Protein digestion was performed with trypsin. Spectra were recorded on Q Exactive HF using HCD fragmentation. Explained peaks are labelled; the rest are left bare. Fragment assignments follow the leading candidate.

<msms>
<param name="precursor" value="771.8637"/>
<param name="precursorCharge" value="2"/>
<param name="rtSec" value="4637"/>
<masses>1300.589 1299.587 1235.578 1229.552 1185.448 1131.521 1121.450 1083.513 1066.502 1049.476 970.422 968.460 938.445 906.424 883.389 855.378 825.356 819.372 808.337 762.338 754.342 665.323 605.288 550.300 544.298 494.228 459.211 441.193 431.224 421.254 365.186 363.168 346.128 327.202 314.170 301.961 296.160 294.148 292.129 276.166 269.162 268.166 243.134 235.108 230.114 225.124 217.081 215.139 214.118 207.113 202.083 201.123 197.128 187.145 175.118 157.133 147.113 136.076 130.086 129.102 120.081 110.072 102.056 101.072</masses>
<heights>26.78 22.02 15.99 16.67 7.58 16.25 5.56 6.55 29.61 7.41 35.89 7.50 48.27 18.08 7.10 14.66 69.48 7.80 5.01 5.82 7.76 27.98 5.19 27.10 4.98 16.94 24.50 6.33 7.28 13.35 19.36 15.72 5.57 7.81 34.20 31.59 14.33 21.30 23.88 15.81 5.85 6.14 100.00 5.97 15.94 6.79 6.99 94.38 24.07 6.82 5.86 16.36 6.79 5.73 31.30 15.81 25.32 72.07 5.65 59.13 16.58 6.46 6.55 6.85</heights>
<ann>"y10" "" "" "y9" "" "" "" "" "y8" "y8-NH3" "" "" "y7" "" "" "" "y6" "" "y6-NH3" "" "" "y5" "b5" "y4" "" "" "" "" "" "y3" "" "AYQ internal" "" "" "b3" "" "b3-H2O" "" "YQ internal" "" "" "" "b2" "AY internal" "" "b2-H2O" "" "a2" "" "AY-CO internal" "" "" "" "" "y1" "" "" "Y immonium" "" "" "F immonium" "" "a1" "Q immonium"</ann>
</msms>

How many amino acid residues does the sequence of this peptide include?
Peptide length = 12 residues.

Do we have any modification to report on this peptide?
Yes, it has carbamidomethylation on C7 and deamidation on N8.

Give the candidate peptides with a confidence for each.
1. ELAYQIC(+57.02)N(+0.98)EFVR	99%

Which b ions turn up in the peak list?
b2, b3 and b5.

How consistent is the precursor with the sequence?
Calculation gives m/z 771.8665, hence an error of -3.6 ppm.